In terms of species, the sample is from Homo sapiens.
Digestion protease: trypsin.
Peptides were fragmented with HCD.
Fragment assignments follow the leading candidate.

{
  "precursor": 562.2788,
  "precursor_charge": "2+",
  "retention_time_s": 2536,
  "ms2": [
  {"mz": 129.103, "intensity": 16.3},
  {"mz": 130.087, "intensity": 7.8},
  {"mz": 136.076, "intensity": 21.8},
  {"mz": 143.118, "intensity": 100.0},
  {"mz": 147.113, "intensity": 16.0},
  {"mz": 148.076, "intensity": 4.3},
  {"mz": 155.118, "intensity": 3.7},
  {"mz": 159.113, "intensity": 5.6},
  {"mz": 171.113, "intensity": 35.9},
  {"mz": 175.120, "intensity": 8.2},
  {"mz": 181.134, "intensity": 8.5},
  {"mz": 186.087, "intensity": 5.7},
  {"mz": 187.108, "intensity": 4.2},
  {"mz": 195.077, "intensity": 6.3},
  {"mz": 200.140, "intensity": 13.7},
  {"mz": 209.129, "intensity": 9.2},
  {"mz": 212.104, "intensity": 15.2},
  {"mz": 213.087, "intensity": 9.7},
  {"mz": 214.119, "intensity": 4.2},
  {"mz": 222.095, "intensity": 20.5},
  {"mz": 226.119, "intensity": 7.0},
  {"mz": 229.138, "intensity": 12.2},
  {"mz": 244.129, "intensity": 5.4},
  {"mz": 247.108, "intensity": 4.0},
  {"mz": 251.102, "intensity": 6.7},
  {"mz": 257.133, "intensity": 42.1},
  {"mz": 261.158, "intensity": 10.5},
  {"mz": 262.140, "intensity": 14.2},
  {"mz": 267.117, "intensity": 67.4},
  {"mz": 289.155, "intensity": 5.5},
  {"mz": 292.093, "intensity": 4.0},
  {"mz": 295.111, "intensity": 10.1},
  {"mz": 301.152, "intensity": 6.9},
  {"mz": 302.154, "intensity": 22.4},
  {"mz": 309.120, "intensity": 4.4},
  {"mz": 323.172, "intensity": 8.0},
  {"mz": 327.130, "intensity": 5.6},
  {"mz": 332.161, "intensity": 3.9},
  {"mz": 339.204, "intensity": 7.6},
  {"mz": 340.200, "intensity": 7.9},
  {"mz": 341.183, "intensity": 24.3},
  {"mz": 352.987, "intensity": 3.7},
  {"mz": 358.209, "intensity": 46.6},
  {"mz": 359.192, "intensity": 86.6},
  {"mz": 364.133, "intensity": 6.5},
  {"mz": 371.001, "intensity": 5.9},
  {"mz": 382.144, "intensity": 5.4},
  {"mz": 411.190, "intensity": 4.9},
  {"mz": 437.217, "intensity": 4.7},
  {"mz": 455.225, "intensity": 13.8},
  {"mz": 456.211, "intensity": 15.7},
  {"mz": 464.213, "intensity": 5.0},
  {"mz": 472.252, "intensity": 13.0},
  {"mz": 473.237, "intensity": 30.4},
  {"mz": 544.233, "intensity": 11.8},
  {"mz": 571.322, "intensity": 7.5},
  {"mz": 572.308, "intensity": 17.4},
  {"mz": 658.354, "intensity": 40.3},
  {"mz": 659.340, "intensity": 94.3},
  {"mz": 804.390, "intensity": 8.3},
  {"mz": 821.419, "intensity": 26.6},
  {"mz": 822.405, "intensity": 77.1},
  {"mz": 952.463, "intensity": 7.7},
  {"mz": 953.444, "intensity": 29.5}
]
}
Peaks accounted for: y1 = 147.113; y2 = 261.158; y3 = 358.209; y4 = 473.237; y5 = 572.308; y6 = 659.340; y7 = 822.405; y8 = 953.444; b2 = 171.113; b3 = 302.154; y1-18 = 129.103; y1-17 = 130.087; y2-17 = 244.129; y3-18 = 340.200; y3-17 = 341.183; y4-18 = 455.225; y4-17 = 456.211; y7-18 = 804.390; a2 = 143.118; int(SV-28) = 159.113; int(SV) = 187.108; int(PN) = 212.104; int(N[+0.9840]P) = 213.087; int(YS) = 251.102; int(MY-28) = 267.117; int(MY) = 295.111; int(N[+0.9840]PN) = 327.130; int(MYS-18) = 364.133; int(MYS) = 382.144; Imm-Y = 136.076
Best match: GLMYSVN[+0.9840]PNK
Assignment confidence: probable
Could also be: GLMYSVNPN[+0.9840]K - unlikely
Modifications: deamidation on N7
Elemental formula: C49H78N12O16S
Calculated mass: 1122.5379 Da
Precursor error: +4.5 ppm
Explained intensity: 64%
Protein: Gastrokine-1 (GKN1, Q9NS71)
Taxon: Homo sapiens